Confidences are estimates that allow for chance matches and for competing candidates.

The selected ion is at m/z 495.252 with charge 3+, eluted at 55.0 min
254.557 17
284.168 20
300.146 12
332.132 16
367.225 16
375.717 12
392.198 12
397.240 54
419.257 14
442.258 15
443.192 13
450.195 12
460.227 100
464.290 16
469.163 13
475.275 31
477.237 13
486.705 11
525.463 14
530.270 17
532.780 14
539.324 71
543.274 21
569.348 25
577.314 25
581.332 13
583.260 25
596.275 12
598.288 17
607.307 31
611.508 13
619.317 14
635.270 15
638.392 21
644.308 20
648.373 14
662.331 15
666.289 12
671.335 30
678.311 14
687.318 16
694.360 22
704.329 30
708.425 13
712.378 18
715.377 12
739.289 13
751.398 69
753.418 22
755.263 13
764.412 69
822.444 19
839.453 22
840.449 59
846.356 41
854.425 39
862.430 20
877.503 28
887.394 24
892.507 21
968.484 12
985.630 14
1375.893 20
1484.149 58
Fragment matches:
mz,ion
284.168,y(2)+
443.192,b(4)-NH3+
539.324,y(5)+
638.392,y(6)+
753.418,y(7)+
822.444,y(8)-H2O+
840.449,y(8)+
846.356,b(8)+
Likeliest peptide: PTFNPSSDVAALHK
Chance of being right: 0.80
Competing matches: none

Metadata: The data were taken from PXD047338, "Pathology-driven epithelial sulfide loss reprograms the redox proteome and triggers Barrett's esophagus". Material from Homo sapiens was analysed. Recorded for this sample: material: esophageal biopsy. Protease: trypsin. The spectra were recorded on timsTOF Pro 2.